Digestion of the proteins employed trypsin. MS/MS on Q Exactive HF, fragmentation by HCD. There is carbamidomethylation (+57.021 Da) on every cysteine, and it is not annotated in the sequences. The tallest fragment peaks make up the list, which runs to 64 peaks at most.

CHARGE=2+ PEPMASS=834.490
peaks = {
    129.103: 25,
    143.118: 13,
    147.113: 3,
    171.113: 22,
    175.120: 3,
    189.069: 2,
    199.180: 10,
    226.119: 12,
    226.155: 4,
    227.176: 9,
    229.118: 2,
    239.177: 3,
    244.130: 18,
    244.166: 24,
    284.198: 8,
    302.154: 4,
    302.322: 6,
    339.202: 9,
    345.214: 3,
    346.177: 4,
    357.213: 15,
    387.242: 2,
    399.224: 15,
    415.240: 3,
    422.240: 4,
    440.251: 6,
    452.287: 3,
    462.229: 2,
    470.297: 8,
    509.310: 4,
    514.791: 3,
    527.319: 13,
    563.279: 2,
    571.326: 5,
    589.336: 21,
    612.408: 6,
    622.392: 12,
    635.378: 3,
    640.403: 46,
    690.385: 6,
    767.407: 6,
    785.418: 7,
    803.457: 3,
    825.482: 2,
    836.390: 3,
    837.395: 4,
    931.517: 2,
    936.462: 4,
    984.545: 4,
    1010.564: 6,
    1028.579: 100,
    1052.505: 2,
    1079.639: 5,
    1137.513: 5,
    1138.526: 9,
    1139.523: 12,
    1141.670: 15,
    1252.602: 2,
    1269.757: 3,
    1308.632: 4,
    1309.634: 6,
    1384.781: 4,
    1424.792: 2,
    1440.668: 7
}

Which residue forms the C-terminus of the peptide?
Lysine (K).

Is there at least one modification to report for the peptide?
Modifications to report: none.

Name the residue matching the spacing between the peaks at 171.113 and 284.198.
The residue matching the gap of 113.085 is leucine or isoleucine (L/I), residue mass 113.084.

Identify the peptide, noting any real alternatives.
AVLDKIPQLTPFTPK - 99%

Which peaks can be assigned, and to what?
1028.579 = y9; 640.403 = b6; 129.103 = y1-H2O; 244.166 = y2; 171.113 = b2; 589.336 = y5; 244.130 = internal DK; 357.213 = internal LDK; 1141.670 = y10; 399.224 = b4; 143.118 = a2; 527.319 = b5; 226.119 = internal PQ; 622.392 = b6-H2O; 339.202 = internal IPQ; 284.198 = b3; 470.297 = internal LDKI; 690.385 = y6; 1010.564 = y9-H2O; 440.251 = internal PQLT; 612.408 = a6; 1079.639 = b10; 346.177 = internal TPF; 226.155 = y2-H2O; 509.310 = b5-H2O; 1384.781 = y12; 147.113 = y1; 345.214 = y3; 803.457 = y7; 514.791 = y9++; 1269.757 = y11; 635.378 = y11++; 452.287 = internal IPQL; 229.118 = internal LD; 825.482 = precursor-H2O++; 931.517 = y8
Probably mixed in: LLMGISDVCLTGTER (2+, m/z 832.92): 175.120 = y1; 227.176 = b2; 415.240 = b4; 462.229 = y4; 563.279 = y5; 836.390 = y7